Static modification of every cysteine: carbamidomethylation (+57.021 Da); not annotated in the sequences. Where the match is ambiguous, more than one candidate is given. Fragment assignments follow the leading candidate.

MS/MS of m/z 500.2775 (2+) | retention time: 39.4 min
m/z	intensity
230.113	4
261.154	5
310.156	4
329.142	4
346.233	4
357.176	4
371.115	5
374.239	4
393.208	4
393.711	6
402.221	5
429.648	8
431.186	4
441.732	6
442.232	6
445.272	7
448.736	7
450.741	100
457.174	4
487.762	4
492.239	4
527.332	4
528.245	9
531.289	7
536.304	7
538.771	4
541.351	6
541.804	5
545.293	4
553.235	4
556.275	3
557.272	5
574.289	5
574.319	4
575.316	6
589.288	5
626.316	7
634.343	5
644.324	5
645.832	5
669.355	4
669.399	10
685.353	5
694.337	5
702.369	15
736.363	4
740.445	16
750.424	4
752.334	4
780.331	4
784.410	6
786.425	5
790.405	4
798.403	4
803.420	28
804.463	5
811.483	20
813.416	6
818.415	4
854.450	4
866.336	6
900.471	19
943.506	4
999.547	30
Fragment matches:
internal TQ: 230.11
y2: 261.15
internal QEA: 329.14
y3: 374.24
y7-H2O++: 393.21
y7-NH3++: 393.71
y7++: 402.22
y8-H2O++: 441.73
y8-NH3++: 442.23
y4: 445.27
y8++: 450.74
y5: 574.32
b6: 626.32
y6-NH3: 685.35
y6: 702.37
y7: 803.42
y8: 900.47
parent: 999.55
Ranked matches:
1. VPTQEAINK (high, 99%)
Mods: none
Precursor error: +0.8 ppm
Matched intensity: 50%
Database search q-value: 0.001
Neutral mass: 998.540 Da
Peptide ends: one end was not made by the enzyme
Residues whose order the peaks leave open: N8-K9

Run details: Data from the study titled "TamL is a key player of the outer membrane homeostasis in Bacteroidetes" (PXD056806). Taxonomy: Flavobacterium johnsoniae. Recorded for this sample: medium: CYE medium. Protease: trypsin. Instrument for these spectra: timsTOF Pro.